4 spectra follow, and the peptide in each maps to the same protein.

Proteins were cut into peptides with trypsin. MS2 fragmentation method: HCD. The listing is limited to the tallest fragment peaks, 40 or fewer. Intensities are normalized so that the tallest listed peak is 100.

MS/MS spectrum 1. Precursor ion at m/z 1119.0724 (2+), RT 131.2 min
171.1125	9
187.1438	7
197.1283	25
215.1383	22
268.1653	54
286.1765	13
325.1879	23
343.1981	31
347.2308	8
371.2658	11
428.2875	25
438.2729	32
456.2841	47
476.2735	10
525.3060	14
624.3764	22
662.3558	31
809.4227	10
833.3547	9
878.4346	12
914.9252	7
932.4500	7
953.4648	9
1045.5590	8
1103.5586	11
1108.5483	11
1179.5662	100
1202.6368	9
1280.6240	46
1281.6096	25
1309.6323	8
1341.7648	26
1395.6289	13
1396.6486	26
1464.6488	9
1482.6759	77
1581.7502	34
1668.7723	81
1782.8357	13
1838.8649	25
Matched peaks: 1179.5662 (y(10)) | 1668.7723 (y(15)) | 1482.6759 (y(13)) | 268.1653 (b(3)-H2O) | 456.2841 (b(5)) | 1280.6240 (y(11)) | 1581.7502 (y(14)) | 438.2729 (b(5)-H2O) | 662.3558 (y(5)) | 343.1981 (int TALG) | 428.2875 (a(5)) | 1838.8649 (y(17)) | 197.1283 (b(2)-H2O) | 215.1383 (b(2)) | 286.1765 (b(3)) | 1395.6289 (y(12)) | 878.4346 (y(7)-H2O) | 476.2735 (y(4)) | 809.4227 (y(6)) | 171.1125 (int LG) | 1464.6488 (y(13)-H2O) | 953.4648 (y(8)) | 347.2308 (y(3)) | 187.1438 (a(2))
Sequence: ITALGISVSDTPEGSFWEVTK
ID confidence: very strong, 99%

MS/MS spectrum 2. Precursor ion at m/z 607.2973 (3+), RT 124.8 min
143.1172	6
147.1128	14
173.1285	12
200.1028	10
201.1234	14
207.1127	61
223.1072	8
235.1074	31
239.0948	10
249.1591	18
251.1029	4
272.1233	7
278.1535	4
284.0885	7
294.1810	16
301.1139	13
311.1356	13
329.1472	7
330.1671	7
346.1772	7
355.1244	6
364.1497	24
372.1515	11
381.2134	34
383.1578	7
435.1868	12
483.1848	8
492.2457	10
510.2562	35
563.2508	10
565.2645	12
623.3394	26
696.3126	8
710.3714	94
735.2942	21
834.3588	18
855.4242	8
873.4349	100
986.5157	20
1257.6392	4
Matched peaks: 873.4349 (y(7)) | 710.3714 (y(6)) | 207.1127 (a(2)) | 510.2562 (y(4)) | 381.2134 (y(3)) | 235.1074 (b(2)) | 623.3394 (y(5)) | 364.1497 (b(3)) | 735.2942 (b(7)) | 986.5157 (y(8)) | 834.3588 (b(8)) | 294.1810 (y(2)) | 201.1234 (int SI) | 147.1128 (y(1)) | 301.1139 (int QGD) | 311.1356 (int EAQ-H2O) | 173.1285 (int SI-CO) | 435.1868 (b(4)) | 372.1515 (int AQGD) | 492.2457 (y(4)-H2O) | 200.1028 (int AQ) | 563.2508 (b(5)) | 223.1072 (int YS-CO) | 855.4242 (y(7)-H2O) | 329.1472 (int EAQ) | 330.1671 (int SIE) | 272.1233 (int GDV) | 251.1029 (int YS) | 1257.6392 (y(11))
Sequence: AYEAQGDVLYSIESFK
ID confidence: very strong, 99%

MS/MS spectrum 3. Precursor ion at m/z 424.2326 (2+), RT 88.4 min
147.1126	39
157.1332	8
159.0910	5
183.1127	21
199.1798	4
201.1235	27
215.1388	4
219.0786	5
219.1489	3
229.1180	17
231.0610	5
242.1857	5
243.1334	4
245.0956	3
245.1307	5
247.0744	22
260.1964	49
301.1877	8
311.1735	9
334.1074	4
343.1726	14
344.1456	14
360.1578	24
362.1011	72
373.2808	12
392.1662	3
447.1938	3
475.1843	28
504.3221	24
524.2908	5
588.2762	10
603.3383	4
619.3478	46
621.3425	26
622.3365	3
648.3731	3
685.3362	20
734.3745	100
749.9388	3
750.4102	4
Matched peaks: 734.3745 (y(6)) | 362.1011 (int DDM) | 260.1964 (y(2)) | 619.3478 (y(5)) | 147.1126 (y(1)) | 475.1843 (b(4)) | 201.1235 (a(2)) | 360.1578 (int DML) | 504.3221 (y(4)) | 247.0744 (int DM) | 229.1180 (b(2)) | 344.1456 (b(3)) | 373.2808 (y(3)) | 219.0786 (int DM-CO) | 242.1857 (y(2)-H2O) | 245.1307 (int ML) | 231.0610 (int DD) | 447.1938 (a(4))
Sequence: LDDMLLK
ID confidence: very strong, 98%

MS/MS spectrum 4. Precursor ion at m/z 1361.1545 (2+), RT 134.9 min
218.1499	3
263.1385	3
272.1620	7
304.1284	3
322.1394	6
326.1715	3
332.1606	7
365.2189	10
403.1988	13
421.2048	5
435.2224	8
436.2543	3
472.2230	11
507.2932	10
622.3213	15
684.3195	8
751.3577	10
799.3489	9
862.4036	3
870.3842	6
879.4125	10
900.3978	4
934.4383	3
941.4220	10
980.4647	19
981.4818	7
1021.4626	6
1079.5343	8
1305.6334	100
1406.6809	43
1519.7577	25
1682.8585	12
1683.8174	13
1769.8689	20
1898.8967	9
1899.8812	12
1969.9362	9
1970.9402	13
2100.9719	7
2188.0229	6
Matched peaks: 1305.6334 (y(12)) | 1406.6809 (y(13)) | 1519.7577 (y(14)) | 1769.8689 (y(16)) | 980.4647 (y(9)) | 622.3213 (y(6)) | 1970.9402 (b(18)) | 403.1988 (b(4)-H2O) | 507.2932 (y(5)) | 751.3577 (y(7)) | 879.4125 (y(8)) | 365.2189 (y(3)) | 1898.8967 (y(17)) | 1969.9362 (y(18)) | 684.3195 (int PEVTQE) | 435.2224 (int YSAL) | 1079.5343 (y(10)) | 332.1606 (b(3)-H2O) | 2100.9719 (y(19)) | 272.1620 (int SAL) | 1021.4626 (b(10)-H2O) | 2188.0229 (y(20)) | 322.1394 (int YSA) | 421.2048 (b(4)) | 436.2543 (y(4)) | 304.1284 (int YSA-H2O) | 326.1715 (int PEV) | 218.1499 (y(2)) | 862.4036 (y(8)-NH3) | 263.1385 (b(2)) | 934.4383 (b(9)-H2O)
Sequence: VYSALSMAESYLTPEVTQEDAAFAK
ID confidence: very strong, 99%

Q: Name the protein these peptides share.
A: Cysteine--tRNA ligase (cysS, Q6MKR7, Bdellovibrio bacteriovorus).

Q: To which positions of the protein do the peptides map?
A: AYEAQGDVLYSIESFK (134-149), VYSALSMAESYLTPEVTQEDAAFAK (318-342), LDDMLLK (421-427), ITALGISVSDTPEGSFWEVTK (462-482).

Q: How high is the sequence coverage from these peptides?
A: Sequence coverage is 14% (69 of 482 residues).